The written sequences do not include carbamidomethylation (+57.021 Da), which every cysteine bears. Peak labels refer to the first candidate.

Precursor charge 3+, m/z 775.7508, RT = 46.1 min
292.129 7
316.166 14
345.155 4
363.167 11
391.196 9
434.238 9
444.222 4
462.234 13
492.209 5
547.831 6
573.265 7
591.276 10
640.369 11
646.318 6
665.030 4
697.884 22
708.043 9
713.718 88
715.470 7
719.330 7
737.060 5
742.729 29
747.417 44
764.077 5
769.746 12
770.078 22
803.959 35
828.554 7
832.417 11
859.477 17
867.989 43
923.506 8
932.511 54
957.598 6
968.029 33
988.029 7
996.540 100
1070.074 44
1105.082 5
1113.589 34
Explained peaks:
715.47 → y6
828.55 → y7 +I
957.60 → y8 +E
547.83 → y9^2 +H
640.37 → y11^2 +NA
697.88 → y12^2 +D
747.42 → y13^2 +V
803.96 → y14^2 +I
867.99 → y15^2 +Q
932.51 → y16^2 +E
968.03 → y17^2 +A
996.54 → y18^2 +G
1070.07 → y19^2 +F
713.72 → y19^3
1113.59 → y20^2 +S
742.73 → y20^3
391.20 → b4
462.23 → b5 +A
591.28 → b6 +E
719.33 → b7 +Q
832.42 → b8 +I
859.48 → y15-NH3^2
923.51 → y16-H2O^2
988.03 → y18-NH3^2
1105.08 → y20-NH3^2
316.17 → b3-H2O
444.22 → b5-H2O
573.27 → b6-H2O
434.24 → a5
769.75 → precursor-H2O^3
770.08 → precursor-NH3^3
292.13 → internal SFG
363.17 → internal SFGA
Candidates:
1. VSFGAEQIVDNAHEIIQTLIK | 99%
Monoisotopic mass: 2324.2376 Da
Measured neutral mass: 2324.231 Da
Order not fixed by the main ion series: N11-A12, I16-K21

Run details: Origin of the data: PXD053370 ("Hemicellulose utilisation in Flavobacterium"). The specimen is from Flavobacterium sp. F52. The sample: material: whole cells; medium: minimal A medium with glucose. Proteins were digested with trypsin. Acquired on Orbitrap Fusion.